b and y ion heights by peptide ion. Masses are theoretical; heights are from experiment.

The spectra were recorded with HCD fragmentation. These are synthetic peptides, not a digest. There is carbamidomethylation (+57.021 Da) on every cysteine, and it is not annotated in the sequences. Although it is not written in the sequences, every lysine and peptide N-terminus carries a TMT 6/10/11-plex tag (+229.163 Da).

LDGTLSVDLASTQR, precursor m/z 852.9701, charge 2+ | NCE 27
175.119 59 y1+
303.178 5 y2+
343.254 37 b1+
404.225 5 y3+
458.281 88 b2+
491.257 5 y4+
515.303 7 b3+
562.294 5 y5+
616.350 20 b4+
675.378 100 y6+
729.434 17 b5+
790.405 10 y7+
816.466 10 b6+
915.535 7 b7+
976.506 12 y9+
1030.562 61 b8+
1089.590 7 y10+
1143.646 7 b9+
1214.683 10 b10+
1247.659 37 y12+
1301.715 2 b11+
1362.686 10 y13+

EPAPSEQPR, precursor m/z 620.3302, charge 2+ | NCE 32
175.119 4 y1+
272.172 5 y2+
357.182 2 y6++
359.213 51 b1+
400.230 10 y3+
456.266 3 b2+
527.303 13 b3+
616.305 1 y5+
624.355 1 b4+
711.387 5 b5+
713.358 10 y6+
784.395 2 y7+
840.430 18 b6+
881.448 100 y8+
968.489 19 b7+

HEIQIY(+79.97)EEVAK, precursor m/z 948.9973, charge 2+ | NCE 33
367.229 64 b1+
376.276 96 y1+
447.313 57 y2+
496.272 100 b2+
546.381 29 y3+
609.356 64 b3+
675.424 20 y4+
737.414 50 b4+
804.466 20 y5+
850.498 23 b5+
1047.496 30 y6+
1160.580 19 y7+
1222.571 6 b7+
1351.613 9 b8+
1401.723 18 y9+
1450.682 13 b9+

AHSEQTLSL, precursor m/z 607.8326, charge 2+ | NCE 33
110.071 5 immonium H
132.102 10 y1+
219.134 27 y2+
301.207 5 b1+
327.674 15 b4++
332.218 2 y3+
391.703 100 b5++
438.266 15 b2+
442.227 98 b6++
498.769 18 b7++
525.298 8 b3+
542.285 27 b8++
654.341 32 b4+
782.399 22 b5+
883.447 18 b6+
996.531 5 b7+

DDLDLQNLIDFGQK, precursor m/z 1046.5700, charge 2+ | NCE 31
345.197 10 b1+
376.276 25 y1+
460.224 28 b2+
561.356 25 y3+
688.335 58 b4+
708.424 100 y4+
801.419 18 b5+
823.451 65 y5+
929.478 8 b6+
936.535 20 y6+
1043.521 22 b7+
1156.605 34 b8+
1163.662 9 y8+
1269.689 31 b9+
1384.716 44 b10+
1404.805 24 y10+

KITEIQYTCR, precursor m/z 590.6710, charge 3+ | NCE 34
175.119 32 y1+
294.218 30 b1++
335.150 5 y2+
350.760 23 b2++
401.284 27 b3++
436.197 7 y3+
465.805 77 b4++
522.347 38 b5++
586.376 100 b6++
599.261 21 y4+
667.908 29 b7++
700.512 2 b2+
718.432 18 b8++
727.319 20 y5+
798.447 8 b9++
840.403 18 y6+
930.602 4 b4+
969.446 9 y7+
1043.687 3 b5+
1070.494 12 y8+
1171.745 1 b6+
1183.578 7 y9+

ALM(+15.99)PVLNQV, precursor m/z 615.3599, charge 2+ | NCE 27
246.145 30 y2+
301.207 3 b1+
360.188 32 y3+
414.291 9 b2+
473.272 12 y4+
561.327 88 b3+
669.393 14 y6+
757.448 100 b5+
870.532 97 b6+
984.575 40 b7+

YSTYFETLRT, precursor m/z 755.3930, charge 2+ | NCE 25
120.066 1 y1+
276.167 5 y2+
389.251 7 y3+
393.234 36 b1+
465.240 2 y7++
480.266 12 b2+
490.298 48 y4+
581.313 9 b3+
619.341 4 y5+
695.864 100 b9++
744.377 17 b4+
766.409 8 y6+
891.445 9 b5+
929.473 5 y7+
1020.488 30 b6+
1030.520 7 y8+
1117.552 21 y9+
1121.535 10 b7+
1234.619 4 b8+

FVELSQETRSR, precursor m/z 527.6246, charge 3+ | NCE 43
175.119 27 y1+
209.630 3 y3++
260.154 36 y4++
262.151 18 y2+
324.675 2 y5++
377.239 56 b1+
388.704 4 y6++
418.252 1 y3+
432.220 9 y7++
476.307 62 b2+
488.762 17 y8++
519.300 7 y4+
553.283 7 y9++
602.818 11 y10++
605.350 100 b3+
648.342 3 y5+
660.361 1 b9++
703.878 5 b10++
718.434 17 b4+
776.401 2 y6+
805.466 6 b5+
863.433 4 y7+
933.524 2 b6+
976.517 2 y8+
1105.560 1 y9+

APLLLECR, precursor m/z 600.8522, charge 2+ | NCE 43
175.119 66 y1+
301.207 99 b1+
335.150 100 y2+
398.260 16 b2+
464.192 7 y3+
511.344 71 b3+
577.276 11 y4+
624.428 61 b4+
690.360 12 y5+
737.512 12 b5+
803.444 6 y6+
866.555 3 b6+
900.497 32 y7+